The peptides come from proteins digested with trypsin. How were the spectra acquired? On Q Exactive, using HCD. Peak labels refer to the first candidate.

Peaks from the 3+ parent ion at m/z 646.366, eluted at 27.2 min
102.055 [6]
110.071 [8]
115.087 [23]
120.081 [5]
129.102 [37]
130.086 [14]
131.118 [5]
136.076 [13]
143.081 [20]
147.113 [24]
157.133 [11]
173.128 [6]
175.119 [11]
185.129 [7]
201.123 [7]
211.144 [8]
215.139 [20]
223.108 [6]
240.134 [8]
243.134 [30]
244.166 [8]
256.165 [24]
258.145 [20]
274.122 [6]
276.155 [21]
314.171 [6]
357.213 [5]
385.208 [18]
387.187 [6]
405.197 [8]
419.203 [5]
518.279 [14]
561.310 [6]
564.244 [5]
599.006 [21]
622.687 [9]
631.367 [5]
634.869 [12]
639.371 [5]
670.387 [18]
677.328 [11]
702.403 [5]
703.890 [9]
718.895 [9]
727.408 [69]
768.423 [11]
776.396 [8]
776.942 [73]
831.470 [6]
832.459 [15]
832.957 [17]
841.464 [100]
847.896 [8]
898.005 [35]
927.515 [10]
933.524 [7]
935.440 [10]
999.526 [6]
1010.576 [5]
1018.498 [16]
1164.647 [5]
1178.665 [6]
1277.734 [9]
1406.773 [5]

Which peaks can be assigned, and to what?
102.06 = immonium E | 115.09 = a2 | 129.10 = y1-H2O | 130.09 = y1-NH3 | 143.08 = b2 | 147.11 = y1 | 157.13 = int. AI-CO | 185.13 = int. AI | 215.14 = int. IE-CO | 243.13 = int. IE | 256.17 = b3 | 258.15 = y2-H2O | 276.16 = y2 | 314.17 = int. AIE | 357.21 = a4 | 385.21 = b4 | 387.19 = y3-H2O | 405.20 = y3 | 518.28 = y4 | 561.31 = y15+++ | 599.01 = y16+++ | 622.69 = y17+++ | 631.37 = y5 | 634.87 = y11++ | 670.39 = y12++ | 702.40 = y6 | 718.90 = y13-NH3++ | 727.41 = y13++ | 768.42 = y14-NH3++ | 776.94 = y14++ | 831.47 = b16++ | 832.46 = y15-H2O++ | 832.96 = y15-NH3++ | 841.46 = y15++ | 898.01 = y16++ | 927.52 = y8 | 933.52 = y17++ | 1010.58 = b10

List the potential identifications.
1. AAIEVNAGRKPQAILEEK	very high, 99%